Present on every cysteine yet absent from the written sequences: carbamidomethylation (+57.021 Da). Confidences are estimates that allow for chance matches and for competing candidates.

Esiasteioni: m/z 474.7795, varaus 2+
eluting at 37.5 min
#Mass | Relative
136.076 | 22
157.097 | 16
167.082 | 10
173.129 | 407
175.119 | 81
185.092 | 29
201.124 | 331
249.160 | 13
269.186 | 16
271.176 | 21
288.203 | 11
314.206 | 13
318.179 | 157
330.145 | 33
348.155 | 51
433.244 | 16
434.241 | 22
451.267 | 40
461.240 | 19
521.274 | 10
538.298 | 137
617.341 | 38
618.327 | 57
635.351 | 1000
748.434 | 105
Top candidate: SLIPSYIR [near certain]
Modified residues: none
Bonds covered: 6 of 7
Neutral mass: 947.544 Da
Ion assignments: 175.119 y1, 288.203 y2, 451.267 y3, 538.298 y4, 635.351 y5, 318.179 y5++, 748.434 y6, 201.124 b2, 314.206 b3, 271.176 y2-NH3, 434.241 y3-NH3, 521.274 y4-NH3, 617.341 y5-H2O, 618.327 y5-NH3, 173.129 a2, 157.097 internal PS-CO, 167.082 internal PS-H2O, 185.092 internal PS, 330.145 internal PSY-H2O, 348.155 internal PSY, 461.240 internal IPSY, 136.076 imm. Y

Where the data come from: Origin (species): Homo sapiens. Sample details: material: lens fiber cells; extract: urea-insoluble fraction. Protease: trypsin. Fragmentation was carried out by HCD, with Q Exactive as the instrument.